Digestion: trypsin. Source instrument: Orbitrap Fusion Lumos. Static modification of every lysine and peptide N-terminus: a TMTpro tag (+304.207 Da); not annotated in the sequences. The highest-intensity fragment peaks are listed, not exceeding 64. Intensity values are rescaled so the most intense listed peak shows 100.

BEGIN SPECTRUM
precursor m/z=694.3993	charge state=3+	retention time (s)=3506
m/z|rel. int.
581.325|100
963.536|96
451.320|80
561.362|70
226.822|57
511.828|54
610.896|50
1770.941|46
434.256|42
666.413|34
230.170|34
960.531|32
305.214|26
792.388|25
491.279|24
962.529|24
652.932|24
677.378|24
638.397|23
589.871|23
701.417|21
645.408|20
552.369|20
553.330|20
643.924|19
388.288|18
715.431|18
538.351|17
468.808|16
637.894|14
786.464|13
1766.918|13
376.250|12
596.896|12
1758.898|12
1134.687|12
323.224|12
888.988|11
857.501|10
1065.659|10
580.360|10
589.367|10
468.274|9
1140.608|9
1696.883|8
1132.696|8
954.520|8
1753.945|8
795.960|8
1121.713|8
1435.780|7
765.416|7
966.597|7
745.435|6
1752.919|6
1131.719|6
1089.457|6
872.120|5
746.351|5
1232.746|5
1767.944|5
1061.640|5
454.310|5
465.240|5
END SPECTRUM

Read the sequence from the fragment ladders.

The precursor at m/z 694.3993 with charge 3+ has a neutral mass of 2080.176 Da.

y-ion series, C-terminus onward, starting at 19.018 (water plus a proton):
y1 451.320: +432.302 = K(+304.21)
y2 552.369: +101.049 = T
y3 715.431: +163.062 = Y
y4 786.464: +71.033 = A
y5 857.501: +71.037 = A
From the last y ion to the intact peptide (MH+): 1223.68 = an unassigned stretch

Take a proton (1.007) as the start and read the b series from the N-terminus:
b1 376.250: +375.243 = A with the terminal +304.21
b2 491.279: +115.029 = D
b4 792.388: +301.109 = perhaps D + W (order unknown)

Joining the ladders at b 792.388 and y 857.501: 432.30 = K(+304.21)

So far the sequence reads AD[301.109]KAAYTK, with masses in place of the unread parts.

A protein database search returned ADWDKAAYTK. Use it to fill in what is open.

301.109 = WD (calculated 301.106)
The whole peptide comes to 2080.177 Da, against 2080.176 measured.

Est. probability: 0.99
Annotation: 451.320 -> y(1)+, 552.369 -> y(2)+, 715.431 -> y(3)+, 786.464 -> y(4)+, 857.501 -> y(5)+, 645.408 -> y(6)++, 795.960 -> y(8)++, 376.250 -> b(1)+, 491.279 -> b(2)+, 792.388 -> b(4)+, 765.416 -> b(8)++, 305.214 -> whole tag